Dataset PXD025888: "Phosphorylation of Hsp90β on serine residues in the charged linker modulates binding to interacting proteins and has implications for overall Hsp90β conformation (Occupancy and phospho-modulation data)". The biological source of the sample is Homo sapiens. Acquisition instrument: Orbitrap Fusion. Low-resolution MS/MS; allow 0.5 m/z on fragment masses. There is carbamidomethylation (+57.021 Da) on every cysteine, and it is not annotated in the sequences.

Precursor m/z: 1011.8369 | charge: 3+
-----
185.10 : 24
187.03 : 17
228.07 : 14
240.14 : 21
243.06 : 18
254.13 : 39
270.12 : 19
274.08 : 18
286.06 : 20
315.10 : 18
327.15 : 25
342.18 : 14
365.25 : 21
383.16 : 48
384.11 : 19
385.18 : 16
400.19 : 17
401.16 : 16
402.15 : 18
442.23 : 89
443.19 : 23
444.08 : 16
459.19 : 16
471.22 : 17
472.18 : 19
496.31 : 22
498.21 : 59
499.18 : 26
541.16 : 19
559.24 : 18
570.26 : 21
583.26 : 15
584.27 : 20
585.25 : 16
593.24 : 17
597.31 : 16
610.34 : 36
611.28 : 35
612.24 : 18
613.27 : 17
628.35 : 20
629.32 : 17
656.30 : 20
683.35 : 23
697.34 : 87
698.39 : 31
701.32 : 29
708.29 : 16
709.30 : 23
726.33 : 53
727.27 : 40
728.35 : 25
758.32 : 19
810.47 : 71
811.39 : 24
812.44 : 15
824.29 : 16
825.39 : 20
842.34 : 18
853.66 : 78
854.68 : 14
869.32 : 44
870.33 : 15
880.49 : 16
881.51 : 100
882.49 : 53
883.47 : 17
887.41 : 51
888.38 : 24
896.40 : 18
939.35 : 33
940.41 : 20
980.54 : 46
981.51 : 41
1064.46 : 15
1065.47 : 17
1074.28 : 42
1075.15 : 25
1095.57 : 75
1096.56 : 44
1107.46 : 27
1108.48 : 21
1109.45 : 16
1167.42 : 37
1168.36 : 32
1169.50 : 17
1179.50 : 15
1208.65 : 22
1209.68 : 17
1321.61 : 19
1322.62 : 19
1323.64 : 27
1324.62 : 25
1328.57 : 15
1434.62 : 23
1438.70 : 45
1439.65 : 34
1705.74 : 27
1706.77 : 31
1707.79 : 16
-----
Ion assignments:
m/z 254.13: y2
m/z 383.16: y3
m/z 496.31: y4
m/z 610.34: y5
m/z 697.34: y6
m/z 810.47: y7
m/z 881.51: y8
m/z 980.54: y9
m/z 1095.57: y10
m/z 1208.65: y11
m/z 1323.64: y12
m/z 1438.70: y13
m/z 1705.74: y16
m/z 853.66: y16++
m/z 1074.28: y21++
m/z 1167.42: y23++
m/z 701.32: b7
m/z 758.32: b8
m/z 887.41: b9
m/z 1328.57: b14
m/z 584.27: b6-H2O
m/z 683.35: b7-H2O
m/z 869.32: b9-H2O
m/z 698.39: y6 isotope
m/z 811.39: y7 isotope
m/z 882.49: y8 isotope
m/z 888.38: b9 isotope
m/z 1096.56: y10 isotope
m/z 1209.68: y11 isotope
m/z 1324.62: y12 isotope
m/z 1439.65: y13 isotope
m/z 1706.77: y16 isotope
Suggested sequence: LSQSGEVGEPAGTDPGLDDLDVALSNLEVK[Label:13C(6)15N(2)]
Probability: 99%
Mods: a heavy SILAC label on K30
Chemical formula: C122[13C]6H209N31[15N]2O51
Calculated monoisotopic mass: 3032.4917 Da
Precursor mass error: -0.9 ppm
Intensity explained: 46%
Bonds covered: 16 of 29
Taxon: Homo sapiens
Measured neutral mass: 3032.489 Da